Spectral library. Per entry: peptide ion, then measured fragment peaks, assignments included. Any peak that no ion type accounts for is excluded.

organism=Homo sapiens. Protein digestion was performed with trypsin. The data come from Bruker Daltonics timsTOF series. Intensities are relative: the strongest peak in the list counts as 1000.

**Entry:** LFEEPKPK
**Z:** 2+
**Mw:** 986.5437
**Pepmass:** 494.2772
# ProductMz,INTENSITY,Annotation
226.154,82,y2-18
233.162,51,a2
244.163,163,y2
261.159,90,b2
355.198,21,y6-18(2+)
372.256,37,y3
390.196,22,b3
406.162,19,internal-FEE
437.733,19,y7(2+)
469.311,490,y4
580.340,174,y5-18
598.353,319,y5
616.295,20,b5
709.385,154,y6-18
727.396,1000,y6
856.446,36,y7-18
874.464,461,y7
//
Assignment confidence: firm, 99%